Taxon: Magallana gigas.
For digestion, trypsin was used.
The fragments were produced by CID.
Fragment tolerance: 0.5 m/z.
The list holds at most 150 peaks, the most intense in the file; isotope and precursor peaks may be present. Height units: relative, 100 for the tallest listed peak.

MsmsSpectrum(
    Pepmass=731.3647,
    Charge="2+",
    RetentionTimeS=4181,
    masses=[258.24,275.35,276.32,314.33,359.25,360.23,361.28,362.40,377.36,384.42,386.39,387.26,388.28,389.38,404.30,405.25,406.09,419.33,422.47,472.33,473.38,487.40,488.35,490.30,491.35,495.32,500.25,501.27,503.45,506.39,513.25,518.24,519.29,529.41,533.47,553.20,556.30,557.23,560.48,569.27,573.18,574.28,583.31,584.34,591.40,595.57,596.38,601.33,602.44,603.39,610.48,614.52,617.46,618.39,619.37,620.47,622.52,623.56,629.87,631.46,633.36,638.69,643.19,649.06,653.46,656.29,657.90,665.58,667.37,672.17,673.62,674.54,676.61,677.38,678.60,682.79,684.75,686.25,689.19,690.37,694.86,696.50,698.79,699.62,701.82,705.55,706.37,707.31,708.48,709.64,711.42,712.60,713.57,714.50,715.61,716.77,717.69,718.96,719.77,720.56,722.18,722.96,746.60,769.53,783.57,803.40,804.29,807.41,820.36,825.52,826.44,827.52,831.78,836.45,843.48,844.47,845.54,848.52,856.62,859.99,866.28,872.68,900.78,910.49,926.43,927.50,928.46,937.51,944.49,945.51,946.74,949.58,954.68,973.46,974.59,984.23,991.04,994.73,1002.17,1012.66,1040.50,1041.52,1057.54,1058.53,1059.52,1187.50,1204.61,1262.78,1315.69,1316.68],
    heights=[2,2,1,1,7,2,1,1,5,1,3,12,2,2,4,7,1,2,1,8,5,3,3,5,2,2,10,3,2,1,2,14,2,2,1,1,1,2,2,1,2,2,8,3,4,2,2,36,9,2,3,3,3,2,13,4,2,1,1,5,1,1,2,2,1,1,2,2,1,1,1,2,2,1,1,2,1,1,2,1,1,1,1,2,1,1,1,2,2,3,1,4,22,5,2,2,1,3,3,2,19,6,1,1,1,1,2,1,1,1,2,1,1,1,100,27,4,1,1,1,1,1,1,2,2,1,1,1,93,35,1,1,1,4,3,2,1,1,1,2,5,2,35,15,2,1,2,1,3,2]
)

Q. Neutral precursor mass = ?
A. 1460.715 Da; that is (m/z − 1.00728) times 2.

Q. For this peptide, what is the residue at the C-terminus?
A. That is lysine (K).

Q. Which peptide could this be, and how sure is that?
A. EAGFITPENVEQK, firm

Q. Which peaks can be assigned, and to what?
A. b(4)-H2O or y(3)-NH3 (387.26); y(3) (404.30); b(4) (405.25); b(4) isotope (406.09); a(5) (490.30); b(5)-H2O (500.25); b(5) (518.24); b(5) isotope (519.29); b(6)-H2O (601.33); b(6)-H2O isotope (602.44); y(5) (617.46); y(5) isotope (618.39); b(6) (619.37); b(6) isotope (620.47); y(11) 2+ (631.46); parent-H2O 2+ (722.18); y(7)-NH3 (826.44); y(7)-NH3 isotope (827.52); y(7) (843.48); y(7) isotope (844.47); y(8)-H2O (926.43); y(8) (944.49); y(8) isotope (945.51); y(9) (1057.54)

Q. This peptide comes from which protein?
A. Tripartite motif-containing protein 3 (CGI_10007049, K1Q129), residues 98 to 110; the same sequence is also encoded elsewhere (other genes: 2).

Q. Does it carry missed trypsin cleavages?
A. None were missed.